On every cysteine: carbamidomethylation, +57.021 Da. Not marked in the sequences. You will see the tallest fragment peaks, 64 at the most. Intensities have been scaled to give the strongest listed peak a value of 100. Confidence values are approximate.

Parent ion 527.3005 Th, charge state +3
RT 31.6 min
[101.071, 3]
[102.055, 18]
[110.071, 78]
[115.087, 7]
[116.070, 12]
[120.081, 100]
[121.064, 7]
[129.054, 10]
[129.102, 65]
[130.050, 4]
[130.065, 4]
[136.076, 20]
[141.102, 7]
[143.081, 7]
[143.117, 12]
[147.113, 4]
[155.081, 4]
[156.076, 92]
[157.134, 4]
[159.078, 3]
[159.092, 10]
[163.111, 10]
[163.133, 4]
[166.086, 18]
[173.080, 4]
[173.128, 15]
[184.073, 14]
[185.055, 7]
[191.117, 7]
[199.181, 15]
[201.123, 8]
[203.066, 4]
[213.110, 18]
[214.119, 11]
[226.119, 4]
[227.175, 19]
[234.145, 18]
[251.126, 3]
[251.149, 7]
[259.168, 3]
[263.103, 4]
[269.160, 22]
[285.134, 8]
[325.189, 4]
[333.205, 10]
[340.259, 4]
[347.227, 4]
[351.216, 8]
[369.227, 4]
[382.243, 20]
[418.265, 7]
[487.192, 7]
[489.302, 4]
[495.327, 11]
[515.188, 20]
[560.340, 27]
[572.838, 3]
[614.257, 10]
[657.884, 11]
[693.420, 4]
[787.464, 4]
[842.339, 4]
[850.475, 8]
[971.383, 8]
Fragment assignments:
- y(1), 147.113
- y(2), 234.145
- y(3), 347.227
- y(4), 418.265
- y(5), 489.302
- y(6), 560.340
- y(9), 787.464
- y(1)-H2O, 129.102
- y(4)-NH3^2, 201.123
- a(2), 191.117
- internal-AAA, 214.119
- imm(F), 120.081
Likeliest peptide: FAKDFLAGGIAAAISK
P(correct): 90%
Mods: none
Formula: C74H118N18O20
Theoretical neutral mass: 1578.8770 Da
Backbone bonds with an ion: 7 of 15
Organism: Homo sapiens
Order not shown by the fragments: F1-A7, G8-I10

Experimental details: The origin of the sample is Homo sapiens. Recorded for this sample: strain: EBV-transformed B-lymphoblastoid cell line; material: cells; medium: RPMI with 10% fetal calf serum; extract: HLA-DQ bound peptides, anti-DQ affinity purification and acid elution; method: nano-LC C18, Q Exactive data-dependent acquisition, positive mode. Fragmentation technique: HCD.